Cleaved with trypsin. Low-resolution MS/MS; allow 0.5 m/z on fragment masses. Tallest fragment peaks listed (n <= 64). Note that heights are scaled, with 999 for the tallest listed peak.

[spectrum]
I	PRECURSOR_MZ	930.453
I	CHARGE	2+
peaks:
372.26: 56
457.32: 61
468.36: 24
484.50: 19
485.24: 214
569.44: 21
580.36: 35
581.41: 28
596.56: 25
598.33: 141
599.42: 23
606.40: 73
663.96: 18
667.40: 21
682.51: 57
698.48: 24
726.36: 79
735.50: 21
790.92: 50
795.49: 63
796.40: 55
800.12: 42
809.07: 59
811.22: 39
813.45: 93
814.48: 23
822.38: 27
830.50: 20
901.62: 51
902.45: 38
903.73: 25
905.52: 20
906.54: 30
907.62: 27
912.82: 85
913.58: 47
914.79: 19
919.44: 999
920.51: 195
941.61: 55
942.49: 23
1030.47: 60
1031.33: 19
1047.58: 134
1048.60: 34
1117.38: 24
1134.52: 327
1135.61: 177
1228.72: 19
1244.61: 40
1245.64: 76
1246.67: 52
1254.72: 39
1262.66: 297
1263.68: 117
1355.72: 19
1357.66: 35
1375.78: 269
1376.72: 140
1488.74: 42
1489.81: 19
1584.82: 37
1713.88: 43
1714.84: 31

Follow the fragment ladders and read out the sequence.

The precursor, m/z 930.453 with charge state 2+, has neutral mass 1858.891 Da.

Here is the y series, read from the C-terminus and starting from water plus a proton (19.018):
y(n) 606.40: +587.38 = an unread stretch
y(n) 735.50: +129.10 = E
y(n) 822.38: +86.88 = S
y(n) 919.44: +97.06 = P
y(n) 1047.58: +128.14 = K/Q
y(n) 1134.52: +86.94 = S
y(n) 1262.66: +128.14 = K/Q
y(n) 1375.78: +113.12 = L/I
y(n) 1488.74: +112.96 = L/I
Final y -> MH+: 371.16 = an unread stretch

b series read N-terminus first; origin at a proton (1.007):
b(n) 372.26: +371.25 = an unread stretch
b(n) 485.24: +112.98 = L/I
b(n) 598.33: +113.09 = L/I
b(n) 726.36: +128.03 = K/Q
b(n) 813.45: +87.09 = S
b(n) 941.61: +128.16 = K/Q
b(n) 1254.72: +313.11 = an unread stretch
b(n) 1355.72: +101.00 = T
b(n) 1584.82: +229.10 = a gap that fits D + N, or K/Q + T (order open)
b(n) 1713.88: +129.06 = E
From the final b ion to the whole peptide (MH+ minus water): 128.01 = K/Q

Sequence with mass gaps: [371.25 Da]LL(K/Q)S(K/Q)PSET[229.10 Da]E(K/Q). L stands for leucine or isoleucine, which have the same mass.

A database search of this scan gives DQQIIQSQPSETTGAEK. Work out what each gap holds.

Gap 371.25 -> DQQ (371.144)
Gap 229.10 -> TGA (229.106)
Total: 1858.891 Da calculated, 1858.891 Da from the precursor.

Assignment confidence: near certain, 99%
What each peak is: 372.26 (b3), 457.32 (a4), 468.36 (b4-NH3), 485.24 (b4), 580.36 (b5-H2O), 598.33 (b5), 599.42 (b5 isotope), 606.40 (y6), 698.48 (a6), 726.36 (b6), 735.50 (y7), 795.49 (b7-H2O), 809.07 (y15++), 813.45 (b7), 814.48 (b7 isotope), 822.38 (y8), 901.62 (y9-H2O), 919.44 (y9), 920.51 (y9 isotope), 941.61 (b8), 942.49 (b8 isotope), 1030.47 (y10-NH3), 1031.33 (y10-NH3 isotope), 1047.58 (y10), 1048.60 (y10 isotope), 1134.52 (y11), 1135.61 (y11 isotope), 1244.61 (y12-H2O), 1245.64 (y12-NH3), 1246.67 (y12-NH3 isotope), 1254.72 (b11), 1262.66 (y12), 1263.68 (y12 isotope), 1355.72 (b12), 1357.66 (y13-H2O), 1375.78 (y13), 1376.72 (y13 isotope), 1488.74 (y14), 1489.81 (y14 isotope), 1584.82 (b15), 1713.88 (b16), 1714.84 (b16 isotope)